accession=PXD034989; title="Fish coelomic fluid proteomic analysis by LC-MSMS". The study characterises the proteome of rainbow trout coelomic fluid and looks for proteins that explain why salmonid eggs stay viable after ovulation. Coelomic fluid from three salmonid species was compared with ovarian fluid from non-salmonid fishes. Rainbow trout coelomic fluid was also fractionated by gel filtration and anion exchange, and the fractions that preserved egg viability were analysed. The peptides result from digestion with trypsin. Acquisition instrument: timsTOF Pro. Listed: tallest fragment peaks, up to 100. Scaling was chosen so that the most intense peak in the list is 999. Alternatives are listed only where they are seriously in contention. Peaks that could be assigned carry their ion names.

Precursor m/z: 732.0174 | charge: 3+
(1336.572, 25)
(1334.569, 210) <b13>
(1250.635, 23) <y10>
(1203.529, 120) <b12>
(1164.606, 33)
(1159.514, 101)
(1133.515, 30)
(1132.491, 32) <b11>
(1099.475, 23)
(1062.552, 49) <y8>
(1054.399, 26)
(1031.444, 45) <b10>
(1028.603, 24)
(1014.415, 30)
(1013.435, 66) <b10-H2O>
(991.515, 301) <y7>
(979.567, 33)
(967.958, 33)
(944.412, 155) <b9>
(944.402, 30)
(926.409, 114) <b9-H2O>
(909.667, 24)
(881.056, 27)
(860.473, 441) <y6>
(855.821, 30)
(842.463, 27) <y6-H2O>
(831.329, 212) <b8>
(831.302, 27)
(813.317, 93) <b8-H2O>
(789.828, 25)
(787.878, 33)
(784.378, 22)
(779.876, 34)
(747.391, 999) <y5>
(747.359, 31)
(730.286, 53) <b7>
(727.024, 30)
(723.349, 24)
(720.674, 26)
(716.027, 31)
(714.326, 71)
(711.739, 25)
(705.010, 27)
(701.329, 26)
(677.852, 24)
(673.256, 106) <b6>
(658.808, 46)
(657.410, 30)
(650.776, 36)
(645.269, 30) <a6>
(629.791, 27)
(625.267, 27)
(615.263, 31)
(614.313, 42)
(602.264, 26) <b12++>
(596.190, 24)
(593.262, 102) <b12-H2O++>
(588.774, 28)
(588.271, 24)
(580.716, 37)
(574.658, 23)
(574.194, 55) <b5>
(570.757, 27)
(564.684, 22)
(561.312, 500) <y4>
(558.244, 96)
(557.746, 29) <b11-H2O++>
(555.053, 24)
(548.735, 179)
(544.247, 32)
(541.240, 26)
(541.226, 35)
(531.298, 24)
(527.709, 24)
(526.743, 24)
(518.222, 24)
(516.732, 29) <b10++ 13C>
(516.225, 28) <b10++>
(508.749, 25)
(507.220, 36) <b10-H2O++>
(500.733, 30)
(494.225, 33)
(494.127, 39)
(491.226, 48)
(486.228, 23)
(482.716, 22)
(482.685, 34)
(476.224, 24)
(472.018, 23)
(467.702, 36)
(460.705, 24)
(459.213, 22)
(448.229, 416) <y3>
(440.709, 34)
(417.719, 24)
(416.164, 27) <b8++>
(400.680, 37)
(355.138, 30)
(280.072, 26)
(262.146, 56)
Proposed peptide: DSM(ox)SHVGTLSTAMLWLWSR
Conf.: 0.99
Formula: C96H148N26O29S2; Residues the ladder does not order: D1-H5, W17-R19